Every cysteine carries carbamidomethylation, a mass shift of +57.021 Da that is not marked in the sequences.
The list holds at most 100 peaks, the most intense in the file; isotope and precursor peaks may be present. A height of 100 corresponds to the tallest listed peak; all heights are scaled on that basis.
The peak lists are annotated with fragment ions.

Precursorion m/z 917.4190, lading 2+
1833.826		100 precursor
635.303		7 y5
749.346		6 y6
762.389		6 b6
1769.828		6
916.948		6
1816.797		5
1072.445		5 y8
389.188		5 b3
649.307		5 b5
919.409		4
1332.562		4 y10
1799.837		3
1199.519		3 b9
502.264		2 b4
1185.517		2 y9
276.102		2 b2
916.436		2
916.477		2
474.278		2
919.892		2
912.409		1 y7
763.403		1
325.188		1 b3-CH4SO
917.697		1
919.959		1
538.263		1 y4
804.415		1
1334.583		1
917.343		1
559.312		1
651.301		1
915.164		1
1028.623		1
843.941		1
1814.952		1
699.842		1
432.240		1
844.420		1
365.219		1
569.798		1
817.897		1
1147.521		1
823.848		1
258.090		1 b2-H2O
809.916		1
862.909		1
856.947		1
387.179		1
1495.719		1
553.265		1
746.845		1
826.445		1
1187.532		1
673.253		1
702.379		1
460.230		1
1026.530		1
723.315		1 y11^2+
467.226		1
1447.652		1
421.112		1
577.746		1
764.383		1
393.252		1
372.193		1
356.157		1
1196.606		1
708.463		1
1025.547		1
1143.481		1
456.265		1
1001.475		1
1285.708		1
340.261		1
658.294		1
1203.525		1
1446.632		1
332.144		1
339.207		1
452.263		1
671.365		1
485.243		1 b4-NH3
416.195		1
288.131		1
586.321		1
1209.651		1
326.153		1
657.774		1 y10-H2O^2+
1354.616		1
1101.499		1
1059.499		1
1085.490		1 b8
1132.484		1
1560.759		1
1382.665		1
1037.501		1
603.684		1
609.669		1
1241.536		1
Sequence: M[Oxidation]QLIM[Oxidation]LCYNPDFTR (99%)
Modifications: oxidation on M1 and oxidation on M5
Chemical formula: C79H124N20O24S3
Protein: glutathione transferase (Gstm1, F6WHQ7)
Protein's organism: Mus musculus
Observed mass: 1832.823 Da
Order not shown by the fragments: M1-Q2, D11-R14

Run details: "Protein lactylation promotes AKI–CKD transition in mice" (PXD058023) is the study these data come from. Source organism: Mus musculus. Sample conditions: material: kidney. Cleaved with trypsin. MS instrument: timsTOF Pro. Charge deconvolution was applied to those fragments whose charge was readable.